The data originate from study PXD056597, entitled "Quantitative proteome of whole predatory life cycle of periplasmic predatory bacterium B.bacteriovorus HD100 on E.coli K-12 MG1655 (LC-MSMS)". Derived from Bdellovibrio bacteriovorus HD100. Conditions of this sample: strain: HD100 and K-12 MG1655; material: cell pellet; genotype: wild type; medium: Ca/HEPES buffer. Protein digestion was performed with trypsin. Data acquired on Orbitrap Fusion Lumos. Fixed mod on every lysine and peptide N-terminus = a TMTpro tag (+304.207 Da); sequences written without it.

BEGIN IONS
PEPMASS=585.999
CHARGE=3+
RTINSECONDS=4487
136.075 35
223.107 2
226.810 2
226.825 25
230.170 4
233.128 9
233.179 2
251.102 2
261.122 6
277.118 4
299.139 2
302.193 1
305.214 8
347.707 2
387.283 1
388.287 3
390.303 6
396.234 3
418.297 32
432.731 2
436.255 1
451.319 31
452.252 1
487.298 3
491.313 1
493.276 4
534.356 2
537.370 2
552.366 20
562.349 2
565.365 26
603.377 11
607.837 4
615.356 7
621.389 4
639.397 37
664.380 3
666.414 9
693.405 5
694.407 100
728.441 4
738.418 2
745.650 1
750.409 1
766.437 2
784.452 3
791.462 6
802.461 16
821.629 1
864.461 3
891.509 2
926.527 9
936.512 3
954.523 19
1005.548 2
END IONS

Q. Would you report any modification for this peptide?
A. None.

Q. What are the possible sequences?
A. IFEPYYSTK
Assignment confidence: 0.99

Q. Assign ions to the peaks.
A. 136.075 is imm Y; 223.107 is int. YS-CO; 233.128 is int. PY-CO; 251.102 is int. YS; 261.122 is int. PY; 277.118 is int. FE; 305.214 is intact tag; 390.303 is a(1); 418.297 is b(1); 451.319 is y(1); 534.356 is y(2)-H2O; 537.370 is a(2); 552.366 is y(2); 565.365 is b(2); 621.389 is y(3)-H2O; 639.397 is y(3); 666.414 is a(3); 694.407 is b(3); 784.452 is y(4)-H2O; 791.462 is b(4); 802.461 is y(4); 926.527 is a(5); 936.512 is b(5)-H2O; 954.523 is b(5)

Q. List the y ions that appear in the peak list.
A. y1, y2, y3 and y4.